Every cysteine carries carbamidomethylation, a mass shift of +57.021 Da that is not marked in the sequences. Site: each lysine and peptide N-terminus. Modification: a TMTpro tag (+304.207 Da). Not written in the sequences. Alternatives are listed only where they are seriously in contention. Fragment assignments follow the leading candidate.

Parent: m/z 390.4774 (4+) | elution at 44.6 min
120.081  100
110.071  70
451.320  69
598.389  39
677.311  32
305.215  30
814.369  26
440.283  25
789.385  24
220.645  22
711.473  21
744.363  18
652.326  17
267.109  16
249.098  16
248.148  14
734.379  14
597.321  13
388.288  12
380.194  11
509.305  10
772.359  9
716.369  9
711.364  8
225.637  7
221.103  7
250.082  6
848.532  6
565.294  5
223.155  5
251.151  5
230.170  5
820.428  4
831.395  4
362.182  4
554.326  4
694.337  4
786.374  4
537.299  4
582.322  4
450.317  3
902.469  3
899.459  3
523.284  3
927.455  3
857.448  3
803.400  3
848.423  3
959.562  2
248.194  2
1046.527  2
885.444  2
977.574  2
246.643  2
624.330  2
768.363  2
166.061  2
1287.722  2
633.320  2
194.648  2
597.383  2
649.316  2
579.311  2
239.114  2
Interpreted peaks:
y1: 451.32
y2: 598.39
y3: 711.47
y4: 848.53
y5: 977.57
b2: 582.32
b3: 711.36
b4: 848.42
y5-H2O: 959.56
b2-NH3: 565.29
b3-NH3: 694.34
b4-NH3: 831.40
a2: 554.33
a4: 820.43
int HL-CO: 223.16
int EH-CO: 239.11
int EH-H2O: 249.10
int HL: 251.15
int EH: 267.11
int EHL-H2O: 362.18
int EHL: 380.19
Imm-H: 110.07
Imm-F: 120.08
cleaved tag: 305.22
Interpretation: NYEHLFK (prob. 99%)
Modifications: only the fixed ones
Mass error: +0.3 ppm
Measured neutral mass: 1557.880 Da

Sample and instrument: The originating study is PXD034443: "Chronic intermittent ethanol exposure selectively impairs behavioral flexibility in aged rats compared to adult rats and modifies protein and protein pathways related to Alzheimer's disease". Material from Rattus norvegicus was analysed. Digestion was done with trypsin. MS/MS acquired on Q Exactive HF.